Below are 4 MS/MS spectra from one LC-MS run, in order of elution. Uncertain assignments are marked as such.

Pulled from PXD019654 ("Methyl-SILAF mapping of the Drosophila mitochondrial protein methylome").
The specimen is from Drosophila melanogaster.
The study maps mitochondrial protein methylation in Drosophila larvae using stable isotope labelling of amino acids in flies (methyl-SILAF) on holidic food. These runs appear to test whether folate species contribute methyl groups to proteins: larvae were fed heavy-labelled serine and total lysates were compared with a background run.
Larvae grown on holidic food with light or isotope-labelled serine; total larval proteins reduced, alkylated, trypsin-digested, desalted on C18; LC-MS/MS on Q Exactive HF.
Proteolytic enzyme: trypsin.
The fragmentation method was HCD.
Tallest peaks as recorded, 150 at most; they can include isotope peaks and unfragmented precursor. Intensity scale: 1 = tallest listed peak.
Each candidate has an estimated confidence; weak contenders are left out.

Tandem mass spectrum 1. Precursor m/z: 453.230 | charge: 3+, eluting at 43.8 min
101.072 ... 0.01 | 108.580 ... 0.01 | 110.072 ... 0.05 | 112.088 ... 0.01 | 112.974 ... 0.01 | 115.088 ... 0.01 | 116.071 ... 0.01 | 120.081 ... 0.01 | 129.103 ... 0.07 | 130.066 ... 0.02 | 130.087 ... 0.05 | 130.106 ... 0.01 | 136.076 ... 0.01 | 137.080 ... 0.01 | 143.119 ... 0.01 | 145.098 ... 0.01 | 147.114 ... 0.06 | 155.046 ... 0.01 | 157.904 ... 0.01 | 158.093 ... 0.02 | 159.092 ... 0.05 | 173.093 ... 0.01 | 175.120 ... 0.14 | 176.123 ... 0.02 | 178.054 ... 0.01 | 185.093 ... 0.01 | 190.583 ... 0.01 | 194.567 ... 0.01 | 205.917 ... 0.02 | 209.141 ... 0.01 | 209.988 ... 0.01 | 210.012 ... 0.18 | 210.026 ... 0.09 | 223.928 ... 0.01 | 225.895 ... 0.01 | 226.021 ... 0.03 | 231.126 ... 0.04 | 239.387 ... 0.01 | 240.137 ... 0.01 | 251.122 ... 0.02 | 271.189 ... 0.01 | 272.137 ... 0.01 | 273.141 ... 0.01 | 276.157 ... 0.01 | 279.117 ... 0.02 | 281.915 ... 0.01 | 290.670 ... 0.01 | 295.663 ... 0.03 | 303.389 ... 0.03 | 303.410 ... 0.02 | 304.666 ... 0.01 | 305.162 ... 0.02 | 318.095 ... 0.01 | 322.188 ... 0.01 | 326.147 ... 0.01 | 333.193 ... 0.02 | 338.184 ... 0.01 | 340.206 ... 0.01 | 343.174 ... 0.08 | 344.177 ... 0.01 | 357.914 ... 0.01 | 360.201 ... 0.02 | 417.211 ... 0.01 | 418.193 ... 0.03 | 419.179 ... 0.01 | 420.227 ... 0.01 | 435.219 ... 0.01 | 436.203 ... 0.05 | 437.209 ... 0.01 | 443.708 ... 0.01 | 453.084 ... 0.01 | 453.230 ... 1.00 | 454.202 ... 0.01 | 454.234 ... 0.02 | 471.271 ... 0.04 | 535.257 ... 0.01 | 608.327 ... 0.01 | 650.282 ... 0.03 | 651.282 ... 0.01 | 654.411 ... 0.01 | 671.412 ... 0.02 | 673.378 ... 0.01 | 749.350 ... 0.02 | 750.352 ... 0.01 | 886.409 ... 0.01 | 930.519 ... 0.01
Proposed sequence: RADKHVDDSWK isolated at M+1 (confident)
Modified residues: none
Protein match: Large ribosomal subunit protein uL1m (mRpL1, Q9VHT5)
Location: 69-79
Precursor neutral mass: 1356.668 Da (M+1 peak)
Peak assignments:
ion	m/z
imm. H	110.072
imm. R-17	112.088
y1-18	129.103
y1-17	130.087
y1-18 13C	130.106
y1	147.114
imm. W	159.092
b5-18^2	295.663
b5^2	304.666
internal DDS	318.095
b3-17	326.147
y2	333.193
b3	343.174
b3 13C	344.177
y3	420.227
y7^2	443.708
b4	471.271
y4	535.257
b5	608.327
y5	650.282
y5 13C	651.282
y6	749.350
y6 13C	750.352
y7	886.409

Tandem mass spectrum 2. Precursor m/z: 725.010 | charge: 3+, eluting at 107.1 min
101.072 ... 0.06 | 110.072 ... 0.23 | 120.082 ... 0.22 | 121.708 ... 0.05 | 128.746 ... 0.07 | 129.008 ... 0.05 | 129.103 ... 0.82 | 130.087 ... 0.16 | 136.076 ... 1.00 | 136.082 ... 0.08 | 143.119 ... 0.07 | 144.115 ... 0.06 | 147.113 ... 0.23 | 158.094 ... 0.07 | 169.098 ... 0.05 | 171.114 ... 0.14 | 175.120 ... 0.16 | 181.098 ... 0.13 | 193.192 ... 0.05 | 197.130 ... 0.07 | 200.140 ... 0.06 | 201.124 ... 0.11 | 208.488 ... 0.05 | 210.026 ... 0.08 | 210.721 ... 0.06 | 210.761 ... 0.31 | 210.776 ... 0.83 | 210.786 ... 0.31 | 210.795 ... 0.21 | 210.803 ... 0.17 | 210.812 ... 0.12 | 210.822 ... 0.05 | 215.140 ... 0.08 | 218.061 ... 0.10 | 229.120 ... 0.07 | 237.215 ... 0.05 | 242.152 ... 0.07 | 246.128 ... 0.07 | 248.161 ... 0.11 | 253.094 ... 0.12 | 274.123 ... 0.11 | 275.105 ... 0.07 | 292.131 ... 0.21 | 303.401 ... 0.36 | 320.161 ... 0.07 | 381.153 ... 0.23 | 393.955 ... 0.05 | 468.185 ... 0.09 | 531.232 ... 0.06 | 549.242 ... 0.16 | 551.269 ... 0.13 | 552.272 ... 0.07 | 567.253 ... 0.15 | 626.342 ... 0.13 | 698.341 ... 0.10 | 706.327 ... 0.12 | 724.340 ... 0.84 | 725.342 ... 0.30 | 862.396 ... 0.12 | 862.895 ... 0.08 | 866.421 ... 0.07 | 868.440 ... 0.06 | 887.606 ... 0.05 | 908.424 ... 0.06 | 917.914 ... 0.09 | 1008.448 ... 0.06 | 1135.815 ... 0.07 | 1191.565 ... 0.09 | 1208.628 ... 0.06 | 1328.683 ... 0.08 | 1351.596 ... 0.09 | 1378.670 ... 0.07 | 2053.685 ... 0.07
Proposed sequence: GVYQC[Carbamidomethyl]IVC[Carbamidomethyl]HQDLFSSETK isolated at M+2 (fairly confident)
Modified residues: carbamidomethylation on C5 and carbamidomethylation on C8
Precursor neutral mass: 2172.008 Da (M+2 peak)
Peak assignments:
ion	m/z
imm. Q	101.072
imm. H	110.072
imm. F	120.082
a2	129.103
y1-17	130.087
imm. Y	136.076
y1	147.113
y2	248.161
b3	320.161
internal HQD	381.153
y5	551.269
y5 13C	552.272
y6	698.341
prec^3	724.340
y14^2	862.396
y14^2 13C	862.895
y15-17^2	917.914
y10	1191.565
y11	1351.596

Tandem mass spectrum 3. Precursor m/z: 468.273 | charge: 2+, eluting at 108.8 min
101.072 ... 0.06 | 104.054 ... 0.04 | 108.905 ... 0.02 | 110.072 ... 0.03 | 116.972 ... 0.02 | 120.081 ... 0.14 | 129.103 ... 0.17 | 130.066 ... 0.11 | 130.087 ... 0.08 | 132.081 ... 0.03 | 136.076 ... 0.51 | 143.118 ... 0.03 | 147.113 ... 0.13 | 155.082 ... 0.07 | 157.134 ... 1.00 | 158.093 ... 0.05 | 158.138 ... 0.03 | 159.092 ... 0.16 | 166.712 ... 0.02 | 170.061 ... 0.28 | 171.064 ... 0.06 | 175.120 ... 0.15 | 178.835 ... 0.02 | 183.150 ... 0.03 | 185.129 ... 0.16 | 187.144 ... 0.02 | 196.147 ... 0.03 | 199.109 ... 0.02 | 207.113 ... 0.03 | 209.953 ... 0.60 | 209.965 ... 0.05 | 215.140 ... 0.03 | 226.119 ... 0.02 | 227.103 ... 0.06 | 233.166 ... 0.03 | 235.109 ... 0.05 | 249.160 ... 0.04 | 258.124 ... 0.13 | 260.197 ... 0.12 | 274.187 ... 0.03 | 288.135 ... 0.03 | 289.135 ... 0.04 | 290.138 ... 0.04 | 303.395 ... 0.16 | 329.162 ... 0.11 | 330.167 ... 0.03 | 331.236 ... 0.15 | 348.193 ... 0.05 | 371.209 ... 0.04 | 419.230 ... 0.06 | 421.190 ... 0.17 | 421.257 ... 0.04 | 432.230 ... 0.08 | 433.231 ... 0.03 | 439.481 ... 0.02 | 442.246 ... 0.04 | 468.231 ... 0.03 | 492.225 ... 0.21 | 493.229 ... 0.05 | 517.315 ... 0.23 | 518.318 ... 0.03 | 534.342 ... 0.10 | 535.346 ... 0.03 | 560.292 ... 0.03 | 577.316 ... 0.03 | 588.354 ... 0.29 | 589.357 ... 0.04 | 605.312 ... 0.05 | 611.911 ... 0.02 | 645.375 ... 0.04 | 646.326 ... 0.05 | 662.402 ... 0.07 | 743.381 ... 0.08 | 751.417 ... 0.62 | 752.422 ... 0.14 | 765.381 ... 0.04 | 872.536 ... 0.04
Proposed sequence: ALYAWALK (confident)
Modified residues: none
Protein match: NADH dehydrogenase [ubiquinone] 1 beta subcomplex subunit 4 (ND-B15, Q6IDF5)
Location: 81-88
Precursor neutral mass: 934.531 Da
Cleavage: one end was not made by the enzyme
Peak assignments:
ion	m/z
y1-18	129.103
y1-17	130.087
imm. Y	136.076
y1	147.113
a2	157.134
a2 13C	158.138
imm. W	159.092
b2	185.129
internal YA-28	207.113
internal YA	235.109
internal AW	258.124
y2	260.197
internal AWA	329.162
internal AWA 13C	330.167
y3	331.236
b3	348.193
internal WAL	371.209
b4	419.230
internal YAW	421.190
internal AWAL	442.246
internal YAWA	492.225
internal YAWA 13C	493.229
y4	517.315
y4 13C	518.318
a5	577.316
y5	588.354
y5 13C	589.357
b5	605.312
y6	751.417
y6 13C	752.422

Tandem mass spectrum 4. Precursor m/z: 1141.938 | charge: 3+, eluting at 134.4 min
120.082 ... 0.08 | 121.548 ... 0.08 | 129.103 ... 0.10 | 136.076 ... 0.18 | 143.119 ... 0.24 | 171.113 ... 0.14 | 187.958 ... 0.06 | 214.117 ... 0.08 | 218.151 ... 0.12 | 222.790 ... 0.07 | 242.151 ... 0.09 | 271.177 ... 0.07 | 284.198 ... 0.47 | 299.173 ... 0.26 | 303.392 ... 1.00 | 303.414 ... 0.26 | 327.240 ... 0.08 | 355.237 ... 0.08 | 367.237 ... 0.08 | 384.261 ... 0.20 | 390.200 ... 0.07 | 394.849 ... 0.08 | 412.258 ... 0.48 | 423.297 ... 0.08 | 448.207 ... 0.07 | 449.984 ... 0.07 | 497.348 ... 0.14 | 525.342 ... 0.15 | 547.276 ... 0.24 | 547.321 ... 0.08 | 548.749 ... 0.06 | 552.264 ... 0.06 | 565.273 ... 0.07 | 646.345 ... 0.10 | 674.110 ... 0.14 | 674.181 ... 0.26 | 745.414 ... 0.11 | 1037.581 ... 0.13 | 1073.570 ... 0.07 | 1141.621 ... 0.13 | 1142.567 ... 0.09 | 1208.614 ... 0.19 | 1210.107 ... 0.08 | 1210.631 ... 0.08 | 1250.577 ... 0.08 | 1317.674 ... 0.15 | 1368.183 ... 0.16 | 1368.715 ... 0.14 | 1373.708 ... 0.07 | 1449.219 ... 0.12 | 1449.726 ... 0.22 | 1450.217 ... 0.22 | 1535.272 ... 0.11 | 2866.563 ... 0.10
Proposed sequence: GIIAGIYTTNSADAVQHVLESSHAQIVVVDDAK isolated at M+2 (tentative) or GIIAGIYTTNSADAVQ[Deamidated]HVLESSHAQIVVVDDAK isolated at M+1 (doubtful)
Either deamidation, or the instrument picked a heavier isotope.
Protein match: Very long-chain-fatty-acid--CoA ligase bubblegum (bgm, Q9V3S9)
Location: 126-158
Precursor neutral mass: 3422.792 Da (M+2 peak)
Peak assignments, taking the likeliest candidate:
ion	m/z
y1-18	129.103
imm. Y	136.076
a2	143.119
b2	171.113
y2	218.151
internal IAG	242.151
b3	284.198
internal AVQ	299.173
a4	327.240
b4	355.237
a5	384.261
b5	412.258
y4	448.207
a6	497.348
b6	525.342
y5	547.276
y6	646.345
y7	745.414
b11-18	1073.570
b24-17^2	1210.107
y13	1368.715
y27^2	1449.219
y27^2 13C	1449.726
y27^2 13C2	1450.217